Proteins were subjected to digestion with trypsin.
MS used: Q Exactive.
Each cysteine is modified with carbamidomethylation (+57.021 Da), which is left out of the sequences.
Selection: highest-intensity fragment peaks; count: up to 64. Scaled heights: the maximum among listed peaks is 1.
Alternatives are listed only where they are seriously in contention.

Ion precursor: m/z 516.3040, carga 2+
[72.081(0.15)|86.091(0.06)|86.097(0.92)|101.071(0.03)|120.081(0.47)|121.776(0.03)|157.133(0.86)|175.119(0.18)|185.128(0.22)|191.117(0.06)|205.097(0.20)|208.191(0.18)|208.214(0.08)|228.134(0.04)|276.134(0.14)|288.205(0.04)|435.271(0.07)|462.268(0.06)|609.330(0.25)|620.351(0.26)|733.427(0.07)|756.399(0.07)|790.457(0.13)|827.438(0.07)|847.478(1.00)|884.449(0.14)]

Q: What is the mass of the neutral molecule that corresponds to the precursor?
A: 1030.593 Da. Working: subtract the proton mass 1.00728 from the m/z, then multiply by 2.

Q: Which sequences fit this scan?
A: ALGGLNAFIR
Estimated probability: 99%
Other contenders: n/a

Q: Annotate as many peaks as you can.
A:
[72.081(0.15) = ?|86.091(0.06) = ?|86.097(0.92) = immonium L/I|101.071(0.03) = ?|120.081(0.47) = immonium F|121.776(0.03) = ?|157.133(0.86) = a2|175.119(0.18) = y1|185.128(0.22) = b2|191.117(0.06) = ?|205.097(0.20) = ?|208.191(0.18) = ?|208.214(0.08) = ?|228.134(0.04) = int. LN|276.134(0.14) = ?|288.205(0.04) = y2|435.271(0.07) = y3|462.268(0.06) = ?|609.330(0.25) = ?|620.351(0.26) = y5|733.427(0.07) = y6|756.399(0.07) = ?|790.457(0.13) = y7|827.438(0.07) = ?|847.478(1.00) = y8|884.449(0.14) = ?]
Likely co-fragmented peptide: FGAFFSVTR/2 at m/z 516.27, with b2 205.097, b3 276.134, y4 462.268, y6 756.399, y7 827.438